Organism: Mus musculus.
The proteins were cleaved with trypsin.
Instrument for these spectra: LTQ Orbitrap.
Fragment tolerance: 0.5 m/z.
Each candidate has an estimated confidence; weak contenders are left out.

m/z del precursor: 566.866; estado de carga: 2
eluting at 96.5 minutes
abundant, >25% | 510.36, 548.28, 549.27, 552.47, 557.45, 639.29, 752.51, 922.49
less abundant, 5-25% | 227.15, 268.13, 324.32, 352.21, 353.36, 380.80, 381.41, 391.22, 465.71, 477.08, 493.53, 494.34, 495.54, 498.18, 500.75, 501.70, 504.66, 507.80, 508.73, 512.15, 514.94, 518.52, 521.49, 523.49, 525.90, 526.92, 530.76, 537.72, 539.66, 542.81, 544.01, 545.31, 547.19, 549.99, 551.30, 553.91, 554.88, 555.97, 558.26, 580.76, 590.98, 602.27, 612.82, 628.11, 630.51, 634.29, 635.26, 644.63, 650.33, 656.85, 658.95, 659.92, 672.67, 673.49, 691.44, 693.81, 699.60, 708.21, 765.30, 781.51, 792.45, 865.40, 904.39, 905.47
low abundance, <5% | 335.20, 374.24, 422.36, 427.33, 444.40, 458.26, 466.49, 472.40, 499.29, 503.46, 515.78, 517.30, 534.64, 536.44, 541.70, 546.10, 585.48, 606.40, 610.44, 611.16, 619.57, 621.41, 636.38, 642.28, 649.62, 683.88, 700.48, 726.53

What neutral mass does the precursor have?
Subtract 1.00728 from the m/z and multiply the result by 2: 1131.717 Da.

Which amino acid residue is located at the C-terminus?
R (arginine).

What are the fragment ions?
b3: 268.13
a4: 353.36
b4: 381.41
b5: 494.34
y9++: 510.36
precursor-H2O++: 557.45
y5-H2O: 621.41
y5: 639.29
b7: 726.53
y6: 752.51
y7: 865.40
y8: 922.49

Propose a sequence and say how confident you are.
LPGLLMTIIR(+6.02)
Posterior probability: 0.99

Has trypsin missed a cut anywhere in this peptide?
There are none.

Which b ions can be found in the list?
b3, b4, b5 and b7.

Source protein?
Coatomer subunit beta (Copb1, Q9JIF7), residues 55 to 64.